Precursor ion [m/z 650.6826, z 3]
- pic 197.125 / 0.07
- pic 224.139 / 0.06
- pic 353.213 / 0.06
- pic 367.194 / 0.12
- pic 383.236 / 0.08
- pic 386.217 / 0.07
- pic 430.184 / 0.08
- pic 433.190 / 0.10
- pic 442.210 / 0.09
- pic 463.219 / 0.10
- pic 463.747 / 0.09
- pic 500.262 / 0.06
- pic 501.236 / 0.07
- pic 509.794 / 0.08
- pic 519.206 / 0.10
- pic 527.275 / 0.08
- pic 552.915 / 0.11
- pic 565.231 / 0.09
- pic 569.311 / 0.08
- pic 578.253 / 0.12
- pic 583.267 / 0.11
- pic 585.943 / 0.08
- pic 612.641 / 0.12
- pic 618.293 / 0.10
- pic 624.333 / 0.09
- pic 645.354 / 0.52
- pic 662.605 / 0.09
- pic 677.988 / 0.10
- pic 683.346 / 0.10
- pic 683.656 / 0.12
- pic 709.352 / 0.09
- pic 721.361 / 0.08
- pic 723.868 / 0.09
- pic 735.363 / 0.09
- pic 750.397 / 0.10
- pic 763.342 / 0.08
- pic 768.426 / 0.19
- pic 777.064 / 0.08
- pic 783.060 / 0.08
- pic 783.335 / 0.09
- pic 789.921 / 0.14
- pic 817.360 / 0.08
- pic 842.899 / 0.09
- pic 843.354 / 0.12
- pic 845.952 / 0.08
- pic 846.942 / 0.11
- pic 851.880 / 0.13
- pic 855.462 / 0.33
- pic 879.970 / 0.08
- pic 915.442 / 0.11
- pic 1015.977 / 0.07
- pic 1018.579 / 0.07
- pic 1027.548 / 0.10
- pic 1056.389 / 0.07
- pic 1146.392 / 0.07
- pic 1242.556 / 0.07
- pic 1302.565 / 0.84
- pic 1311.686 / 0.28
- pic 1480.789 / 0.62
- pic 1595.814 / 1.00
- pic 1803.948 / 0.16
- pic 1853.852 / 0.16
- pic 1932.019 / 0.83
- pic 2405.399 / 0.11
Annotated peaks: 383.236 = y3 +VHK | 768.426 = y7 | 1018.579 = y9 +LH | 509.794 = y9²⁺ | 1480.789 = y13 | 1595.814 = y14 +D | 527.275 = b5 | 1803.948 = b16 | 845.952 = y15-H2O²⁺ | 224.139 = b2-H2O | 915.442 = b8-NH3 | 1027.548 = b9-H2O | 463.219 = internal-GLEY
Candidates: {"QLIDGLEYLHSQGIVHK": 0.90}
Error: -5.7 ppm; Explained intensity: 28%; Cleavages seen: 7 of 16; Precursor neutral mass: 1949.026 Da

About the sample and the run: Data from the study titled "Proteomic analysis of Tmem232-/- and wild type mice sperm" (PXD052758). In terms of species, the sample is from Mus musculus. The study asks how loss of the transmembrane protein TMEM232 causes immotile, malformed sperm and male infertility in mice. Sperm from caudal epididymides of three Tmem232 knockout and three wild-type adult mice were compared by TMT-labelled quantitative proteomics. Conditions of this sample: material: sperm from caudal epididymis; time: 8 weeks old; multiplexed genotypes: Tmem232 knockout and wild type. The digest was prepared with trypsin. Measurements were performed with timsTOF Pro as the instrument. Processing: isotope clusters collapsed and converted to charge 1; other peaks left as measured.